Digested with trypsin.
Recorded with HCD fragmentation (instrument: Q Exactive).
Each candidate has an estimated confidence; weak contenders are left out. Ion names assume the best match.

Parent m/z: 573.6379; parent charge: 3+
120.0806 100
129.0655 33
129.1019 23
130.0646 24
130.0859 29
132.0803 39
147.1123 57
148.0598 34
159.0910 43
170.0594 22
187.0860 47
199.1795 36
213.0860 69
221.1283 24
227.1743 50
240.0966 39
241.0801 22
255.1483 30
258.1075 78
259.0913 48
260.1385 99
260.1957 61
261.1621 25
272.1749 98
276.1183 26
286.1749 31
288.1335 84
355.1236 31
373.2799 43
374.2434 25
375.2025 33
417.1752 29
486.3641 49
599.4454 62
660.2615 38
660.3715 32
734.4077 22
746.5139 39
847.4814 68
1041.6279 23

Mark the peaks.
immonium F	120.0806
y1-H2O	129.1019
y1-NH3	130.0859
y1	147.1123
immonium W	159.0910
int LI-CO	199.1795
int DP	213.0860
int LI	227.1743
int EQ-H2O	240.0966
int EQ	258.1075
a2	260.1385
y2	260.1957
b2	288.1335
y3	373.2799
int FLI	374.2434
b3	417.1752
y4	486.3641
y5	599.4454
b5	660.2615
y6	746.5139
y9-H2O	1041.6279

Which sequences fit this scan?
TWEQDPDTFLIIIK - 99%

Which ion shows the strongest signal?
m/z 120.0806 is immonium F: the immonium ion of phenylalanine.

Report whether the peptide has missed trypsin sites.
None present.

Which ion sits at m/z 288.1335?
m/z 288.1335 is assigned as b2, that is, the first 2 residues (TW), charge 1+.

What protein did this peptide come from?
3-hydroxyisobutyryl-CoA hydrolase, mitochondrial (Hibch, Q8QZS1), residues 73 to 86.